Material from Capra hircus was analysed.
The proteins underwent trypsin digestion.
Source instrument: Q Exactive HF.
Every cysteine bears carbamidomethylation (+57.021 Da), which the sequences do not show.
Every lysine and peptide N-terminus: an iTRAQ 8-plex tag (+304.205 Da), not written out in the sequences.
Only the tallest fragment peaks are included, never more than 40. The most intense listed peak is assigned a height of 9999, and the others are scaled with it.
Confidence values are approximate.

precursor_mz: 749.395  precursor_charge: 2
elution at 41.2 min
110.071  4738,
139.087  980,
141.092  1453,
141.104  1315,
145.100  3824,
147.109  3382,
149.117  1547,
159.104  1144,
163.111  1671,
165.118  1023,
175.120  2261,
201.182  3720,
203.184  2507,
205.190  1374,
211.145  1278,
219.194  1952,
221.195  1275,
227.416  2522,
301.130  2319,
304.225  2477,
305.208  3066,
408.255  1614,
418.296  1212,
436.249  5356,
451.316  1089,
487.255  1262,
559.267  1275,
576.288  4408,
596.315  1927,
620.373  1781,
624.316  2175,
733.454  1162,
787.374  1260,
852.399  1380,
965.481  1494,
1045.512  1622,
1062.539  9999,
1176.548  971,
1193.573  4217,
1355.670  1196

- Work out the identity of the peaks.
  175.12 y1 +R, 576.29 y4 +HYT, 852.40 y6 +FE, 965.48 y7 +L, 1062.54 y8 +P, 436.25 b1 +M, 559.27 y4-NH3, 1045.51 y8-NH3, 408.26 a1, 487.26 internal PLFE, 624.32 internal PLFEH, 787.37 internal PLFEHY, 110.07 imm H

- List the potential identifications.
  MPLFEHYTR
Chance of being right: 98%

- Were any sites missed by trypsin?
  None were missed.

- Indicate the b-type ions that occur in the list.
  b1.